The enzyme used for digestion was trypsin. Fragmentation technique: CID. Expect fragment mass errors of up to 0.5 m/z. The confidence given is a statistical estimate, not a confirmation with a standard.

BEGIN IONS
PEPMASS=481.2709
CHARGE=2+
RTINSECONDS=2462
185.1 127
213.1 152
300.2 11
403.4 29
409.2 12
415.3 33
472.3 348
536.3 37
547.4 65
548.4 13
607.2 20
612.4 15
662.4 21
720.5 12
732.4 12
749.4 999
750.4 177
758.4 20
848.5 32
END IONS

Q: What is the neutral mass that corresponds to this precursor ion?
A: The expression (m/z − 1.00728) × 2 evaluates to 960.527 Da.

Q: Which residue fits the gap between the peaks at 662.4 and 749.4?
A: Difference 87.0, in line with serine (S) (residue mass 87.0).

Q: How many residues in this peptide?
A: Length: 9 residues.

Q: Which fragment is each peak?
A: [(547.4, "y5"), (662.4, "y6 +D"), (749.4, "y7 +S"), (848.5, "y8 +V"), (213.1, "b2 +IV"), (300.2, "b3 +S"), (415.3, "b4 +D"), (758.4, "b7 +PFV"), (732.4, "y7-NH3"), (185.1, "a2"), (472.3, "prec-H2O++"), (548.4, "y5 M+1"), (750.4, "y7 M+1")]

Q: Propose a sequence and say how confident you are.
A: IVSDPFVGK, probability 99%

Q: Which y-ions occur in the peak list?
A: y5, y6, y7 and y8.

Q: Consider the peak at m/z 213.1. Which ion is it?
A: Peak m/z 213.1 -> b2: the first 2 residues (IV), charge 1+.

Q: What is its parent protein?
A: Elongation factor G (fusA, A0A1M5ZRX4, Butyrivibrio fibrisolvens), residues 327 to 335.